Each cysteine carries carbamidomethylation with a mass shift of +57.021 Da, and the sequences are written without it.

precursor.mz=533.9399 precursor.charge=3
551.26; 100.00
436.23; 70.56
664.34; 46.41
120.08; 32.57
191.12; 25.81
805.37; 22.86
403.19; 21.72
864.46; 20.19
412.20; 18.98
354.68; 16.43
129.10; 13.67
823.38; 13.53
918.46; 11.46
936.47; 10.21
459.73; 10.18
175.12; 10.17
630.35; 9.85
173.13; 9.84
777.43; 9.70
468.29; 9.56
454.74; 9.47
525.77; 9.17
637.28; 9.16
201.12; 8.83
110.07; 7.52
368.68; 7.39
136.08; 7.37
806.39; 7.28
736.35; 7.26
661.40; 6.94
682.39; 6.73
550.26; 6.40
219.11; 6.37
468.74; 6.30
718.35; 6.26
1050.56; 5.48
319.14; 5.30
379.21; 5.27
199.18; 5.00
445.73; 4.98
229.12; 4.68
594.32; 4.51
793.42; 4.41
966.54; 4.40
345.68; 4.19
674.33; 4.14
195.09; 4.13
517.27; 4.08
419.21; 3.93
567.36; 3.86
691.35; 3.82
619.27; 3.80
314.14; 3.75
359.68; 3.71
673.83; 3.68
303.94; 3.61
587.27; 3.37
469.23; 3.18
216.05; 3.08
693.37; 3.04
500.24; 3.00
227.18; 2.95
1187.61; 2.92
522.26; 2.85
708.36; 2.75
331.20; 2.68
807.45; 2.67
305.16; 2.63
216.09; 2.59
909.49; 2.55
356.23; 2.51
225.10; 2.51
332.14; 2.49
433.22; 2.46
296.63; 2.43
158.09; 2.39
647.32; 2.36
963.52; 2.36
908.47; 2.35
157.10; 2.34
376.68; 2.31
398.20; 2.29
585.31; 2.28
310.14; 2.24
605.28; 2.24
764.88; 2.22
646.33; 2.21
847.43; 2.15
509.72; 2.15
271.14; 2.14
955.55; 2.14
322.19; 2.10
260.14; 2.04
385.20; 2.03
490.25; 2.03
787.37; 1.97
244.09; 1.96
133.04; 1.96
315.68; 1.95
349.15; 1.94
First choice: AFGHHSVSLLDGGFR - high, 99%
Mods: none
Molecular formula: C72H106N22O20
Calculated mass: 1598.7954 Da
Mass error: +1.6 ppm
Explained intensity: 75%
Bond coverage: 13 of 14
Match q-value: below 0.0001
Source protein: 3-mercaptopyruvate sulfurtransferase (Mpst, Q99J99)
Residues: 119-133
Protein's organism: Mus musculus
Residues the ladder does not order: G3-H4
Fragment annotation:
mz,ion
110.07,imm. H
120.08,imm. F
158.09,y1-NH3
173.13,internal-SL-CO
175.12,y1
191.12,a2
195.09,internal-GH
199.18,internal-LL-CO
201.12,internal-SL
219.11,b2
225.10,internal-HS
227.18,internal-LL
229.12,internal-LD
305.16,y2-NH3
310.14,b6-H2O(2+)
319.14,b6(2+)
322.19,y2
332.14,internal-GHH
359.68,b7-H2O(2+)
368.68,b7(2+)
379.21,y3
403.19,b8-H2O(2+)
412.20,b8(2+)
419.21,y4-NH3
436.23,y4
459.73,b9-H2O(2+)
468.74,b9(2+)
517.27,y10-NH3(2+)
522.26,a5
550.26,b5
551.26,y5
585.31,y11-H2O(2+)
594.32,y11(2+)
619.27,b6-H2O
637.28,b6
646.33,y6-H2O
647.32,y6-NH3
664.34,y6
691.35,y13(2+)
708.36,a7
718.35,b7-H2O
736.35,b7
764.88,y14(2+)
777.43,y7
805.37,b8-H2O
823.38,b8
847.43,y8-NH3
864.46,y8
908.47,a9
918.46,b9-H2O
936.47,b9
963.52,y9
1050.56,y10
1187.61,y11
Another precursor seems to contribute: VGGGIDVPVPR (2+, m/z 533.30): b2 157.10, b4 271.14, y4 468.29, y5 567.36, y6 682.39, y10 966.54

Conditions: The biological material was derived from Mus musculus. Conditions of this sample: genotype: wild type; health: healthy. Enzymatic digestion was performed using trypsin. The instrument was Q Exactive HF-X, and the fragmentation method was HCD.